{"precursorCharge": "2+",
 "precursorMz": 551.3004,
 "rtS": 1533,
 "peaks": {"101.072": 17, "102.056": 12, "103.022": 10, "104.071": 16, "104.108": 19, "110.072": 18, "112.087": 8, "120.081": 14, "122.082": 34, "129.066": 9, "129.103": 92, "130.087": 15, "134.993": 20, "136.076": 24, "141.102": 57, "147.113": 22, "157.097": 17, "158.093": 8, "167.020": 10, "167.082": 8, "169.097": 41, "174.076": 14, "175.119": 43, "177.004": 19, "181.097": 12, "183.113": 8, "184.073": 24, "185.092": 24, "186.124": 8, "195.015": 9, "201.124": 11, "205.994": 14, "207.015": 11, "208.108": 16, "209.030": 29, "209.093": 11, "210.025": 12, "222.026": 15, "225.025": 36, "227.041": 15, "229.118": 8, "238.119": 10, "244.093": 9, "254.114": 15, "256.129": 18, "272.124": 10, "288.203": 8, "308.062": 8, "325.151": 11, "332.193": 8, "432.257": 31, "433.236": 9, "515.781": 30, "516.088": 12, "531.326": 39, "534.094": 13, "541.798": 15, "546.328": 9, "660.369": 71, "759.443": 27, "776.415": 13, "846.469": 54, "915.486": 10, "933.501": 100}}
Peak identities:
- y1, 175.12
- y4, 432.26
- y5, 531.33
- y6, 660.37
- y7, 759.44
- y8, 846.47
- y9, 933.50
- y10(2+), 515.78
- b2, 169.10
- b3, 256.13
- y1-NH3, 158.09
- y9-H2O, 915.49
- b3-H2O, 238.12
- b4-H2O, 325.15
- a2, 141.10
- internal VG-CO, 129.10
- internal VG, 157.10
- internal PS-H2O, 167.08
- internal TV-H2O, 183.11
- internal PS, 185.09
- internal TV, 201.12
- internal VE, 229.12
- internal PSS-H2O, 254.11
- internal PSS, 272.12
- Imm-E, 102.06
- Imm-R-NH3, 112.09
Peptide call: APSSVEVGTVR
How sure: 99%
Modifications: none | Monoisotopic mass: 1100.5826 Da | Precursor mass error: +3.3 ppm | Intensity explained: 57% | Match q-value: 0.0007 | Measured neutral mass: 1100.586 Da | Residues whose order the peaks leave open: G8-V10

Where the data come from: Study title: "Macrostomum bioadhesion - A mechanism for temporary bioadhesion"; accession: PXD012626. Species: Macrostomum lignano. Sample details: strain: DV1. enzyme=trypsin. MS instrument: Q Exactive | fragmentation: HCD.